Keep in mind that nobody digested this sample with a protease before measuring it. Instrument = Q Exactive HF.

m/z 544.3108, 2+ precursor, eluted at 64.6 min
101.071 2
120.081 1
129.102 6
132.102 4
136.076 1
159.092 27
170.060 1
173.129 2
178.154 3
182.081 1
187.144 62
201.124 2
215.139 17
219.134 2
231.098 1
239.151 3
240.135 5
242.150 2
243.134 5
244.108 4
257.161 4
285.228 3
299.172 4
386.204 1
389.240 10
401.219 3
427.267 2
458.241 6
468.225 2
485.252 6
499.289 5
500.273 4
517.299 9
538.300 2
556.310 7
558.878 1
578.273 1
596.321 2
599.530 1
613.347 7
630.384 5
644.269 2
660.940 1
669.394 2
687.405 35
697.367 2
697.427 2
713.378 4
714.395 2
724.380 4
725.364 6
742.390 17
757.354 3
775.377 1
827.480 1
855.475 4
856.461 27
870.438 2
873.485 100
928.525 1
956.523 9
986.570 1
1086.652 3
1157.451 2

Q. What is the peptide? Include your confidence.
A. TLWGIQKEL [99%]

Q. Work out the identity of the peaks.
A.
101.071,Q immonium
132.102,y1
159.092,W immonium
187.144,a2
215.139,b2
242.150,internal IQ
243.134,y2-H2O
244.108,internal WG
257.161,internal QK
299.172,internal GIQ
386.204,internal QKE
389.240,y3
401.219,b3
427.267,internal GIQK
458.241,b4
485.252,internal WGIQ
499.289,y4-H2O
500.273,y4-NH3
517.299,y4
630.384,y5
669.394,y6-H2O
687.405,y6
827.480,b7
855.475,y7-H2O
856.461,y7-NH3
873.485,y7
928.525,a8
956.523,b8
986.570,y8

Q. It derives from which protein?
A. L-lactate dehydrogenase A chain (LDHA, P00338), residues 322 to 330.

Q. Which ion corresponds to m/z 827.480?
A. The signal at m/z 827.480 corresponds to b7, namely the first 7 residues (TLWGIQK), charge 1+.

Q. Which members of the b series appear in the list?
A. b2, b3, b4, b7 and b8.

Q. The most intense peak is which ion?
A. m/z 873.485 is labelled y7, which refers to the last 7 residues (WGIQKEL), charge 1+.